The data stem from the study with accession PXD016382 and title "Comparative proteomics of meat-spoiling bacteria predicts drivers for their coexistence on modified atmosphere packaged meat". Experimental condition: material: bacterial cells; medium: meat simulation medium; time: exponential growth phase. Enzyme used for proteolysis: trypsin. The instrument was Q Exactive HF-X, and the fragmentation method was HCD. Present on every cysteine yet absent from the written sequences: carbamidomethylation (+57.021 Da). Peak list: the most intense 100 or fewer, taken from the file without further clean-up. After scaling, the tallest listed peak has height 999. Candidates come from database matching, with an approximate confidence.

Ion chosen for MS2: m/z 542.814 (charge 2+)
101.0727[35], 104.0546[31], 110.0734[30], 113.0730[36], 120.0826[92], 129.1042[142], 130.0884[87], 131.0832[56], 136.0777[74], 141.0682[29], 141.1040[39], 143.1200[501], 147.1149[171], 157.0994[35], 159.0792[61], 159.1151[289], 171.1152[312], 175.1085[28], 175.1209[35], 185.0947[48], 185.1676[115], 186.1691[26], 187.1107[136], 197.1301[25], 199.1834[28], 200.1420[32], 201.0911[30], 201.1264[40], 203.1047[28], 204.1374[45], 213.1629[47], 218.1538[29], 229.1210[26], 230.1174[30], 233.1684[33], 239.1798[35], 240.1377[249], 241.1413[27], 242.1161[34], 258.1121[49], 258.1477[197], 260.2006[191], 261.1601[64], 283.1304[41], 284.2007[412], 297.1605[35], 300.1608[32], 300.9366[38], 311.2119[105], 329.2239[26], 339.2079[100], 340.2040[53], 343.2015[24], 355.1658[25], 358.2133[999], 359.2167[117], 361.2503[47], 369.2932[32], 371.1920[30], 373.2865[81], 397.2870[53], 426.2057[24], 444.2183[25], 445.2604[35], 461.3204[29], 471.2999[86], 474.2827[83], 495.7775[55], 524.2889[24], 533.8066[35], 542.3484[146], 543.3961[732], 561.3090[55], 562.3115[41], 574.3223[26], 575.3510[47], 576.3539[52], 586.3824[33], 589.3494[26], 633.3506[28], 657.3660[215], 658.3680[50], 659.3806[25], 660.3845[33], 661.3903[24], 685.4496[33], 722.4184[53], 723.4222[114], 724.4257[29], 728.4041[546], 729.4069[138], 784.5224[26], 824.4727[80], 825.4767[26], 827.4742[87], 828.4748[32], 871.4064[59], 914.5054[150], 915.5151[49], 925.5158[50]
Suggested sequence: GLSVADALPGGK [confident]
Mods: none | Chemical formula: C47H81N13O16 | Intensity explained: 51% | Order not shown by the fragments: G1-L2, D6-A7
Ion assignments: y1-H2O = 129.1042 | y1-NH3 = 130.0884 | a2 = 143.1200 | y1 = 147.1149 | b2 = 171.1152 | y2-NH3 = 187.1107 | LS internal = 201.1264 | y2 = 204.1374 | b3-H2O = 240.1377 | b3-H2O 13C = 241.1413 | ADA internal = 258.1121 | b3 = 258.1477 | y3 = 261.1601 | DAL internal = 300.1608 | b4-H2O = 339.2079 | y4-H2O = 340.2040 | y4 = 358.2133 | y4 13C = 359.2167 | y5 = 471.2999 | parent-H2O^2 = 533.8066 | y7 = 657.3660 | y7 13C = 658.3680 | y8 = 728.4041 | y8 13C = 729.4069 | y9 = 827.4742 | y9 13C = 828.4748 | y10 = 914.5054 | y10 13C = 915.5151